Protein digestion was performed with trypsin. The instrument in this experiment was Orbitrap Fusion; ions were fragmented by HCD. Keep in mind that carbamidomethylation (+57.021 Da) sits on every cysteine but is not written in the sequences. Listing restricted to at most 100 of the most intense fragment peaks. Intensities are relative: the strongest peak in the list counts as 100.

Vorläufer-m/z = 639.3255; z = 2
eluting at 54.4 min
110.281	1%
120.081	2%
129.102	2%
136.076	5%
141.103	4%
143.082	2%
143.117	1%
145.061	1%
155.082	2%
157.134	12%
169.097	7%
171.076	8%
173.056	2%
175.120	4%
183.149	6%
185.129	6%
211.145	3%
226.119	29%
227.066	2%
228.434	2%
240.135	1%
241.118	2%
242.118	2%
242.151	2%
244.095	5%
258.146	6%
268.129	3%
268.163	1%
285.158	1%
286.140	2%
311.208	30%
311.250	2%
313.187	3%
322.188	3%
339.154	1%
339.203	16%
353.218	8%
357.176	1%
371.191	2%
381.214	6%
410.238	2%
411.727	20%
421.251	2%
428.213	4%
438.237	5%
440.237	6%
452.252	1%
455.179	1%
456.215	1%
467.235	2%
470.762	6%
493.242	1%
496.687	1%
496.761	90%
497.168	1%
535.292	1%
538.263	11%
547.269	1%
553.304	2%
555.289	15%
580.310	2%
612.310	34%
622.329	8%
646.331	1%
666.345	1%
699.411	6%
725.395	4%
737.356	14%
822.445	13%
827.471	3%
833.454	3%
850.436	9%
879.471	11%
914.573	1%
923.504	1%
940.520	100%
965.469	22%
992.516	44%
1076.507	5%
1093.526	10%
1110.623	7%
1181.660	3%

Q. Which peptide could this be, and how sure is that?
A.
1. ALQDLDSNVFR (prob. 99%)

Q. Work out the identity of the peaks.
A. 175.120 = y1, 322.188 = y2, 421.251 = y3, 622.329 = y5, 737.356 = y6, 850.436 = y7, 965.469 = y8, 1093.526 = y9, 547.269 = y9^2+, 185.129 = b2, 313.187 = b3, 428.213 = b4, 1076.507 = y9-17, 538.263 = y9-18^2+, 157.134 = a2, 120.081 = imm. F

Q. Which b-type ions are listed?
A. b2, b3 and b4.

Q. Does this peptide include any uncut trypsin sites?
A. No.

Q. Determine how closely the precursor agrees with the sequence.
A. By calculation the m/z is 639.3279, which means an error of -3.7 ppm.